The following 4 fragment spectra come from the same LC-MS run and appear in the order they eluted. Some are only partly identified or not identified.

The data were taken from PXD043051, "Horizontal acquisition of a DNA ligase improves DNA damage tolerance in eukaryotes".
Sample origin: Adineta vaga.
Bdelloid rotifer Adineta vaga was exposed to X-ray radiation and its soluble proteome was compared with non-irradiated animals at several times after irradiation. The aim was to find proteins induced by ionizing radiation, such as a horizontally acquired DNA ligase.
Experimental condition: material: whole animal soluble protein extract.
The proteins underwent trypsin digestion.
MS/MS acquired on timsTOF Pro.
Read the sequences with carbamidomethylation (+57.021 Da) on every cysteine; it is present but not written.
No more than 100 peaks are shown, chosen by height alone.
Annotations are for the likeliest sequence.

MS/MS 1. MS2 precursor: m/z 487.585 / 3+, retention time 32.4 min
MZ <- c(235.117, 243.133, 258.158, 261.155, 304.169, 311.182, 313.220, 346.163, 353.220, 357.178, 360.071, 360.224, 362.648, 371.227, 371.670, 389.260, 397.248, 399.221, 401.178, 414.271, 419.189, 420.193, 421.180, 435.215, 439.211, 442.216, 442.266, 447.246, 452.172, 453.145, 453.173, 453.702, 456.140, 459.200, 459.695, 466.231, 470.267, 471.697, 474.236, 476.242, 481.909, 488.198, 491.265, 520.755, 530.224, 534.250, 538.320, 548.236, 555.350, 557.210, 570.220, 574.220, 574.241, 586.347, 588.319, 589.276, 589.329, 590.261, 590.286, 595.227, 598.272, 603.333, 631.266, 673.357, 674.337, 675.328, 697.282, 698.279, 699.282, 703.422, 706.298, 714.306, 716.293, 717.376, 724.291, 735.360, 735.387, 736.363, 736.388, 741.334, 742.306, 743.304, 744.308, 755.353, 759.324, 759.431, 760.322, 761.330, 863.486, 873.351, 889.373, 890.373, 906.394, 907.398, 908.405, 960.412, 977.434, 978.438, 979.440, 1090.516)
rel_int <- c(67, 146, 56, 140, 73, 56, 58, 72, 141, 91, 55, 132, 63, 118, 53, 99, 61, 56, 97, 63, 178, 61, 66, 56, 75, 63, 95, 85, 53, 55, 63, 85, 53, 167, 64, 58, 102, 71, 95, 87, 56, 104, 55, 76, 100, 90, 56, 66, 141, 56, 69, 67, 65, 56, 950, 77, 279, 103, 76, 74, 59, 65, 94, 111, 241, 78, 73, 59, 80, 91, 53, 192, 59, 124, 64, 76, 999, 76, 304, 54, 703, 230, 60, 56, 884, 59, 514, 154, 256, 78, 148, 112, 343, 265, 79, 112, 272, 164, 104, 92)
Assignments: 419.189 (y3+), 548.236 (y4+), 631.266 (y5+), 759.324 (y6+), 906.394 (y7+), 453.702 (y7++), 977.434 (y8+), 1090.516 (y9+), 674.337 (y11++), 371.227 (b3+), 555.350 (b5+), 401.178 (y3-H2O+), 530.224 (y4-H2O+), 742.306 (y6-NH3+), 889.373 (y7-NH3+), 960.412 (y8-NH3+), 353.220 (b3-H2O+), 538.320 (b5-NH3+), 481.909 (parent-NH3+++), 442.266 (int. KELA), 420.193 (y3+ isotope), 743.304 (y6-NH3+ isotope), 744.308 (y6-NH3+ 2nd isotope), 760.322 (y6+ isotope), 761.330 (y6+ 2nd isotope), 890.373 (y7-NH3+ isotope), 907.398 (y7+ isotope), 908.405 (y7+ 2nd isotope), 978.438 (y8+ isotope), 979.440 (y8+ 2nd isotope)
Sequence: LKELAFQT[Dehydrated]EEDR
ID confidence: 75%
Competing matches: LKELAFQTE[Dehydrated]EDR [10%]

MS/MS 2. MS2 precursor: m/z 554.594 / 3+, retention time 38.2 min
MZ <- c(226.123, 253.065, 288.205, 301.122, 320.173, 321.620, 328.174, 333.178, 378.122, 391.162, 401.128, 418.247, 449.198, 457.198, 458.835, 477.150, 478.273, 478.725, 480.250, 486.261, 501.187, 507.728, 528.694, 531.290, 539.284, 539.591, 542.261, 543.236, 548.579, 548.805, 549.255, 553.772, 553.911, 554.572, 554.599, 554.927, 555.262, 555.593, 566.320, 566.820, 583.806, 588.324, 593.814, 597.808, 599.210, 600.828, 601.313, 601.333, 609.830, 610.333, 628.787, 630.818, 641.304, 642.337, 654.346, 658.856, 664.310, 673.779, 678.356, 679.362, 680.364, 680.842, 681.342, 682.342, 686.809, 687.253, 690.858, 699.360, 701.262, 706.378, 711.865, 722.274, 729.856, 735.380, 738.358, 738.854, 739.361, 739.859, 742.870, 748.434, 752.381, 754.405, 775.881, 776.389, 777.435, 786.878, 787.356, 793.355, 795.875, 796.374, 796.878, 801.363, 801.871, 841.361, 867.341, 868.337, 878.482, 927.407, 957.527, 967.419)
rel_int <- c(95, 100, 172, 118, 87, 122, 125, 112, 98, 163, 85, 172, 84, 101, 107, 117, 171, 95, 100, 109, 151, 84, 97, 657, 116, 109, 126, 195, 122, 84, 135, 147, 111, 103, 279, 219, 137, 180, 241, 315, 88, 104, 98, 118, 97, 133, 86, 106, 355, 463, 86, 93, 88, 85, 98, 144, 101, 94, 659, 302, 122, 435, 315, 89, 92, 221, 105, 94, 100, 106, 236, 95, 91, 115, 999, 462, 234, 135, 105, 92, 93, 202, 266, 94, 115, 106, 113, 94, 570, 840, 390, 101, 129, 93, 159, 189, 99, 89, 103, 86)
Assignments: 288.205 (y2+), 531.290 (y4+), 678.356 (y5+), 777.435 (y6+), 878.482 (y7+), 566.320 (y9++), 600.828 (y10++), 680.842 (y11++), 738.358 (y12++), 795.875 (y13++), 687.253 (b6+), 957.527 (y8-H2O+), 729.856 (y12-NH3++), 786.878 (y13-H2O++), 787.356 (y13-NH3++), 867.341 (b8-H2O+), 868.337 (b8-NH3+), 554.599 (parent+++), 391.162 (int. FNE), 501.187 (int. DCS[Dehydrated]R), 566.820 (y9++ isotope), 601.333 (y10++ isotope), 679.362 (y5+ isotope), 680.364 (y5+ 2nd isotope), 681.342 (y11++ isotope), 738.854 (y12++ isotope), 739.361 (y12++ 2nd isotope), 739.859 (y12++ 3rd isotope), 796.374 (y13++ isotope), 796.878 (y13++ 2nd isotope)
Sequence: ADDCS[Dehydrated]RPTVFNEIR
ID confidence: 85%
Competing matches: other [15%]
Calculated mass: 1660.7628 Da; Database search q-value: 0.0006

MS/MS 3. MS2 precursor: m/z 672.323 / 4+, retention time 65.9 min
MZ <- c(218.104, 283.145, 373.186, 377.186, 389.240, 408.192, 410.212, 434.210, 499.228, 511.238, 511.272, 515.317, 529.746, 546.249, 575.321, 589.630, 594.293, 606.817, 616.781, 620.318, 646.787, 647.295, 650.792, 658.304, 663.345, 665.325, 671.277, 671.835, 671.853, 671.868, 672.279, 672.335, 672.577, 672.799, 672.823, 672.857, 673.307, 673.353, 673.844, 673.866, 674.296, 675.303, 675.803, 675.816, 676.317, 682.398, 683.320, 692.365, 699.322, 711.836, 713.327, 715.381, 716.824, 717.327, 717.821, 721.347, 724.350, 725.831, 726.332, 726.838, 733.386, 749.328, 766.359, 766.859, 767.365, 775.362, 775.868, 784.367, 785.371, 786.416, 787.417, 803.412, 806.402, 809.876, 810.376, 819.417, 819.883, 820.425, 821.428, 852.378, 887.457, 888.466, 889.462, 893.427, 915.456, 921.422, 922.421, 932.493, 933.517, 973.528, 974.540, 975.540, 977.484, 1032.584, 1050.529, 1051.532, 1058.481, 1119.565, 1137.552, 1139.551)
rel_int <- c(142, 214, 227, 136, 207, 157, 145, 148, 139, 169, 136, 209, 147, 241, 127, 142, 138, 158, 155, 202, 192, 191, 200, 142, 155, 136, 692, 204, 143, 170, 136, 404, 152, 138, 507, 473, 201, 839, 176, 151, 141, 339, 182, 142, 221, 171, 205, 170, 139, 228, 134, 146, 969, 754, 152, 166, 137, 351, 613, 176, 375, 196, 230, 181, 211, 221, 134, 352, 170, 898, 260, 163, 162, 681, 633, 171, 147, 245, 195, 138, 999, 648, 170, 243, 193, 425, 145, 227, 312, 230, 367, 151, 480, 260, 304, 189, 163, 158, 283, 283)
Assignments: 389.240 (y3+), 575.321 (y4+), 715.381 (y6+), 786.416 (y7+), 887.457 (y8+), 1050.529 (y9+), 1137.552 (y10+), 1139.551 (y20++), 784.367 (b7+), 921.422 (b8+), 1058.481 (b9+), 529.746 (b9++), 646.787 (b11++), 675.303 (b12++), 725.831 (b13++), 775.362 (b14++), 546.249 (b15+++), 1119.565 (y10-H2O+), 806.402 (y15-NH3++), 766.359 (b7-H2O+), 716.824 (b13-H2O++), 809.876 (b15-H2O++), 893.427 (a8+), 675.803 (b12++ isotope), 717.327 (b13-H2O++ isotope), 726.332 (b13++ isotope), 726.838 (b13++ 2nd isotope), 767.365 (b7-H2O+ isotope), 775.868 (b14++ isotope), 785.371 (b7+ isotope), 787.417 (y7+ isotope), 810.376 (b15-H2O++ isotope), 888.466 (y8+ isotope), 889.462 (y8+ 2nd isotope), 922.421 (b8+ isotope), 1051.532 (y9+ isotope)
Sequence: AEAHFDIHHYAGTVSYTAT[Dehydrated]GWLEK
ID confidence: 55%
Competing matches: AEAHFDIHHYAGTVSYT[Dehydrated]ATGWLEK [15%]; other [30%]

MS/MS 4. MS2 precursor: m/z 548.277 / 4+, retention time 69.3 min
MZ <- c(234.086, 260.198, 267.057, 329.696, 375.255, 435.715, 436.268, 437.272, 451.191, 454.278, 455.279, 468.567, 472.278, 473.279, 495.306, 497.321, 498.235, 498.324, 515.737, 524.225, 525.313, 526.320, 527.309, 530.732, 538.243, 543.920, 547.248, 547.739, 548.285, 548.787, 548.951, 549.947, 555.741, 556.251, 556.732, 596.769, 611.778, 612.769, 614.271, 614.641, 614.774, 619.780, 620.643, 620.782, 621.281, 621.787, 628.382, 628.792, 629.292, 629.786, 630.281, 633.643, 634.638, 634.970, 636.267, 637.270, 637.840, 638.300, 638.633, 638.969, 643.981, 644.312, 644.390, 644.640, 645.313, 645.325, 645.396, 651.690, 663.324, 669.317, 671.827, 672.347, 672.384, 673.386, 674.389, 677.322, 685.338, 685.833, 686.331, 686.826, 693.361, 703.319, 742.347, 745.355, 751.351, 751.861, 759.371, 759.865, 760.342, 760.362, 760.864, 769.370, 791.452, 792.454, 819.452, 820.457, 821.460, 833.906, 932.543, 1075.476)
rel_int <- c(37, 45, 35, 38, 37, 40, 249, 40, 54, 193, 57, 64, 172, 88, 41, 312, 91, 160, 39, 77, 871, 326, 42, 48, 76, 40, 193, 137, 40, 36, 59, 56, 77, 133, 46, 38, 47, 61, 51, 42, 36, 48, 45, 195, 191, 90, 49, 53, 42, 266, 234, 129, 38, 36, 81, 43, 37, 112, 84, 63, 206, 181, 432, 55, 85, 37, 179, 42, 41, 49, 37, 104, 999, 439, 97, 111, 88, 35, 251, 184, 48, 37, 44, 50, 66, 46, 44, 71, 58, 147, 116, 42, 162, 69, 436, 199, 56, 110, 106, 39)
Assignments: 260.198 (y2+), 472.278 (y4+), 628.382 (y5+), 556.251 (y9++), 629.786 (y10++), 686.331 (y11++), 759.865 (y12++), 454.278 (b4+), 525.313 (b5+), 672.384 (b6+), 819.452 (b7+), 932.543 (b8+), 620.782 (y10-H2O++), 677.322 (y11-H2O++), 751.351 (y12-NH3++), 436.268 (b4-H2O+), 497.321 (a5+), 644.390 (a6+), 791.452 (a7+), 437.272 (b4-H2O+ isotope), 455.279 (b4+ isotope), 473.279 (y4+ isotope), 498.324 (a5+ isotope), 526.320 (b5+ isotope), 621.281 (y10-H2O++ isotope), 621.787 (y10-H2O++ 2nd isotope), 673.386 (b6+ isotope), 674.389 (b6+ 2nd isotope), 792.454 (a7+ isotope), 820.457 (b7+ isotope), 821.460 (b7+ 2nd isotope)
Sequence: RPLSAFFLFSQDERPDIK plus an aluminium ion in place of three protons (+23.958 Da), site not determined
ID confidence: 90%
Competing matches: n/a